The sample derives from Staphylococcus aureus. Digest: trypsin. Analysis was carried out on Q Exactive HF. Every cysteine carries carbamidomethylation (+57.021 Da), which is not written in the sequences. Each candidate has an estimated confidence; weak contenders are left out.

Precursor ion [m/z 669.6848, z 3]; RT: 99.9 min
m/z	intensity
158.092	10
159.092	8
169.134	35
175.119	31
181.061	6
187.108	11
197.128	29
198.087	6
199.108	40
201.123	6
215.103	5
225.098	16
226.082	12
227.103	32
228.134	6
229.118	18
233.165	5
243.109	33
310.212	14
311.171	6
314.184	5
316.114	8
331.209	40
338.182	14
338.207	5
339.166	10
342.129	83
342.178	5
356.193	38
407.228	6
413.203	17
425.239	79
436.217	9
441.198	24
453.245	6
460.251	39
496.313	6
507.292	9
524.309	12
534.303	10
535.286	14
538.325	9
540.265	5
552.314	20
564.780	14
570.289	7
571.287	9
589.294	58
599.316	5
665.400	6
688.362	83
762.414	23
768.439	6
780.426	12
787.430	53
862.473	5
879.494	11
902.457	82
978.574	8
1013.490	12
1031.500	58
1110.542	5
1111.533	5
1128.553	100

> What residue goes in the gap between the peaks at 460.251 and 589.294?
The spacing of 129.043 matches glutamate (E), whose residue mass is 129.043.

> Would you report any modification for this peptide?
No, none to report.

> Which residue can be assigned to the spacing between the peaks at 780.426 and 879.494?
Gap of 99.068 observed, consistent with residue mass 99.068 for valine (V).

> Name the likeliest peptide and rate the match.
* QNLPVLDVPEDVVEEGVR - high

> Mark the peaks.
ion	m/z
y1-NH3	158.092
internal PV-CO	169.134
y1	175.119
internal DV-CO	187.108
internal PV	197.128
internal PE-CO	199.108
internal LD-CO	201.123
internal DV	215.103
b2-H2O	225.098
b2-NH3	226.082
internal PE	227.103
internal NL	228.134
internal LD	229.118
b2	243.109
internal LPV	310.212
y3-NH3	314.184
internal EEG	316.114
y3	331.209
b3-H2O	338.182
b3-NH3	339.166
internal PED	342.129
b3	356.193
internal PVLD	425.239
b4-NH3	436.217
internal DVPE	441.198
b4	453.245
y4	460.251
internal PVLDV	524.309
b5-H2O	534.303
b5-NH3	535.286
internal PEDVV	540.265
b5	552.314
y10++	564.780
y5-H2O	571.287
y5	589.294
b6	665.400
y6	688.362
b7-H2O	762.414
b7	780.426
y7	787.430
b8-NH3	862.473
b8	879.494
y8	902.457
y9-H2O	1013.490
y9	1031.500
y10-H2O	1110.542
y10-NH3	1111.533
y10	1128.553

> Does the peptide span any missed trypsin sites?
None were missed.

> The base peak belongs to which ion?
That peak, m/z 1128.553, is y10: the last 10 residues (PEDVVEEGVR), charge 1+.

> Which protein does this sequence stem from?
Transketolase (tkt, P66962), residues 520 to 537.